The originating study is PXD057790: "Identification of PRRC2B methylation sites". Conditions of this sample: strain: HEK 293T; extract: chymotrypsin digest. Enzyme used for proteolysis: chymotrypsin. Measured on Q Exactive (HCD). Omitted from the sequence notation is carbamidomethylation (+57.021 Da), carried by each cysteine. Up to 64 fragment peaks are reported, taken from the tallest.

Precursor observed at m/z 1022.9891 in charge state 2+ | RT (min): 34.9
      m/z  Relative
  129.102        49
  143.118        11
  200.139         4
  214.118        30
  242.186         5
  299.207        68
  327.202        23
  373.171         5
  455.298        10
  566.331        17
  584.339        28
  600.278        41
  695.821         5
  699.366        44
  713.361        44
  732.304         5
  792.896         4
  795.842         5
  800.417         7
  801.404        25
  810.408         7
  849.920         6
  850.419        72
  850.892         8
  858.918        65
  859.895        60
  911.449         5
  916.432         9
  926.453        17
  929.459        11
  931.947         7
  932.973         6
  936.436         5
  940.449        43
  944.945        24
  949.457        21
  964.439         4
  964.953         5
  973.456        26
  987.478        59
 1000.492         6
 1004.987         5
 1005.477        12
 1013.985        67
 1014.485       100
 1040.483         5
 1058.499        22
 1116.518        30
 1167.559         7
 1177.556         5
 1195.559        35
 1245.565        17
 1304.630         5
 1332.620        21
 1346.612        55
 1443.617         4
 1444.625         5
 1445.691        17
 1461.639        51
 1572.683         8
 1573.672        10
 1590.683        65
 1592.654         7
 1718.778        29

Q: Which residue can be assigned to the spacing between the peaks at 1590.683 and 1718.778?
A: A gap of 128.095 fits lysine (K), residue mass 128.095.

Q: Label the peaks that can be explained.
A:
* 600.28 = y4+
* 713.36 = y5+ +L
* 850.42 = y6+ +H
* 987.48 = y7+ +H
* 1116.52 = y8+ +E
* 1245.57 = y9+ +E
* 1346.61 = y10+ +T
* 1461.64 = y11+ +D
* 1590.68 = y12+ +E
* 795.84 = y12++
* 1718.78 = y13+ +K
* 859.90 = y13++
* 916.43 = y14++ +I
* 944.95 = y15++ +G
* 973.46 = y16++ +G
* 214.12 = b3+ +VGG
* 327.20 = b4+ +I
* 455.30 = b5+ +K
* 584.34 = b6+ +E
* 699.37 = b7+ +D
* 800.42 = b8+ +T
* 929.46 = b9+ +E
* 1058.50 = b10+ +E
* 1195.56 = b11+ +H
* 1332.62 = b12+ +H
* 1445.69 = b13+ +L
* 801.40 = b14++ +R
* 858.92 = b15++ +D
* 940.45 = b16++ +Y
* 1443.62 = y11-H2O+
* 1572.68 = y12-H2O+
* 850.89 = y13-H2O++
* 936.44 = y15-NH3++
* 566.33 = b6-H2O+
* 911.45 = b9-H2O+
* 1040.48 = b10-H2O+
* 1177.56 = b11-H2O+
* 792.90 = b14-NH3++
* 849.92 = b15-H2O++
* 129.10 = a2+
* 299.21 = a4+
* 1167.56 = a11+
* 1304.63 = a12+
* 1013.99 = parent-H2O++
* 1014.49 = parent-NH3++
* 242.19 = internal-IK
* 373.17 = internal-KED
* 1444.63 = y11-H2O+ 13C

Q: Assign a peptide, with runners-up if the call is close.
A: VGGIKEDTEEHHLRDYF
Match confidence: secure